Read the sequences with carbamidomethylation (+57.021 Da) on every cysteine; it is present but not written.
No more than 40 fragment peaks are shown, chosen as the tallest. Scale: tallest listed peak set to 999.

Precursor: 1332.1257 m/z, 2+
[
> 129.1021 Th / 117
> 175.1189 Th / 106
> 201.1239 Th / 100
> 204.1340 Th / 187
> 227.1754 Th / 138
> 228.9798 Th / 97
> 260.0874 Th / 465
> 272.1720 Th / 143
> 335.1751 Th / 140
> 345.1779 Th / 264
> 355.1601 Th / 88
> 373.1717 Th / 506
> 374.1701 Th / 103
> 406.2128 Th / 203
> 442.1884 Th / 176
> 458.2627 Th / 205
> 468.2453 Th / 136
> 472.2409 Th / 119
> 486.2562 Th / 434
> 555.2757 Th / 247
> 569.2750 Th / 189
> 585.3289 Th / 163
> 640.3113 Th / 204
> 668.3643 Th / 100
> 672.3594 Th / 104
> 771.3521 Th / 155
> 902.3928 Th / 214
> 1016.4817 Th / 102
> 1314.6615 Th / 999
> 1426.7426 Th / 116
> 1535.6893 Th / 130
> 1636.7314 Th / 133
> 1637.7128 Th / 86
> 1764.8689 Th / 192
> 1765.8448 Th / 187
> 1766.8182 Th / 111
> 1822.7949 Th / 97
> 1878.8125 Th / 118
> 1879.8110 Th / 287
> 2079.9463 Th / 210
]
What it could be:
  SGDILVSLGGETGTMTEIMMAYAMGK (confident, 99%)
Molecular formula: C112H187N27O39S4
Mass error: +0.2 ppm
Matched intensity: 52%
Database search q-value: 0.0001
Measured neutral mass: 2662.237 Da
Order not shown by the fragments: S1-D3, G9-I18, G25-K26
Peak labels:
204.1340 y2
335.1751 y3
406.2128 y4
569.2750 y5
640.3113 y6
771.3521 y7
902.3928 y8
1878.8125 y18
260.0874 b3
373.1717 b4
486.2562 b5
585.3289 b6
672.3594 b7
129.1021 y1-H2O
355.1601 b4-H2O
468.2453 b5-H2O
345.1779 a4
458.2627 a5
201.1239 internal SL
227.1754 internal IL

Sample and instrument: enzyme=trypsin. Peptides were fragmented with HCD and the spectra were recorded on Orbitrap Exploris 480.